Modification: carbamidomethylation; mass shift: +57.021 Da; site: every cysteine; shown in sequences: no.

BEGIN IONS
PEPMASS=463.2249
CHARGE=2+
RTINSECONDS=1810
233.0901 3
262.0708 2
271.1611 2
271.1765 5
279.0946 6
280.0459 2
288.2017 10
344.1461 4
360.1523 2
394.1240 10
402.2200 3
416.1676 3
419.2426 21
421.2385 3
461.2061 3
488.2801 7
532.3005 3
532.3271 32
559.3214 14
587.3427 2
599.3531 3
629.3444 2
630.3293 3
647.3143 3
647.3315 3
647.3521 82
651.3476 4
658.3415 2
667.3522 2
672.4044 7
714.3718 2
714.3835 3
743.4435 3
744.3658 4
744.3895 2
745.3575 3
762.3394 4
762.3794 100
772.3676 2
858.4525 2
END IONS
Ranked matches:
1. YDDLMLR	99%
PTMs: none
Formula: C40H64N10O13S
Theoretical neutral mass: 924.4375 Da
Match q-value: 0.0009
Protein match: TonB-dependent receptor (CCNA_02910, A0A0H3CBS1)
Protein positions: 637-643
Protein's organism: Caulobacter vibrioides
Specificity: one end was not made by the enzyme
Assignments: 271.18 is y2-NH3, 279.09 is b2, 288.20 is y2, 344.15 is internal DDL, 394.12 is b3, 402.22 is y3-NH3, 419.24 is y3, 532.33 is y4, 629.34 is y5-H2O, 630.33 is y5-NH3, 647.35 is y5, 744.37 is y6-H2O, 745.36 is y6-NH3, 762.38 is y6

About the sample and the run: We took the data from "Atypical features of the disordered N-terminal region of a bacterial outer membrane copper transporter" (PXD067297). Species of origin: Caulobacter vibrioides NA1000. Conditions of this sample: strain: NA1000; medium: PYE. Cleaved with trypsin. Run on timsTOF Pro.